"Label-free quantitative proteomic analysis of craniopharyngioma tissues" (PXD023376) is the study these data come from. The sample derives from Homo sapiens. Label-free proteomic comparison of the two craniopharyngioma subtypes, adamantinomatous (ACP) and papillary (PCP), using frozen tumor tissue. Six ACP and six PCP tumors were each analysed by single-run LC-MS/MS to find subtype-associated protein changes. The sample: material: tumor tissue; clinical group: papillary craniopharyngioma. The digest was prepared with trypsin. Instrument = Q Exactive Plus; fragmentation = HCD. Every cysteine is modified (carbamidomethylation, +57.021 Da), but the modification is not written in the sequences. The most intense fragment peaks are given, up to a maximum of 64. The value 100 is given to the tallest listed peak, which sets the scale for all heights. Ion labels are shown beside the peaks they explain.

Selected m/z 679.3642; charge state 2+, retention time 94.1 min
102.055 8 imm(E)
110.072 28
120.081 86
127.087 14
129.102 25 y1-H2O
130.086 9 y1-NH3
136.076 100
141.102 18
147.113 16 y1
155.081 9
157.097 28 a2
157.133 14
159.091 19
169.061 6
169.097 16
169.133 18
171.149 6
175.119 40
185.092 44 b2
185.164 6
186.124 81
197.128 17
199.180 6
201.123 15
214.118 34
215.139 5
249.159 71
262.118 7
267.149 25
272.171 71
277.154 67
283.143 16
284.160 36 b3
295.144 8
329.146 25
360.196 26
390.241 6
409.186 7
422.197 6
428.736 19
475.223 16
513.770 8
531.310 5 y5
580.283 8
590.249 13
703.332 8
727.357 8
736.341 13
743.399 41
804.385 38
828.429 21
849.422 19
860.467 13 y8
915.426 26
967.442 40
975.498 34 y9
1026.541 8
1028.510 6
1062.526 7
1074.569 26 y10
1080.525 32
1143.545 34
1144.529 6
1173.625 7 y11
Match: SPVVDSELAALEK
Match confidence: probable, 90%
Other contenders: -
Calculated mass: 1356.7137 Da; Bonds covered: 6 of 12; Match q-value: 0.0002; Species: Homo sapiens; Observed mass: 1356.714 Da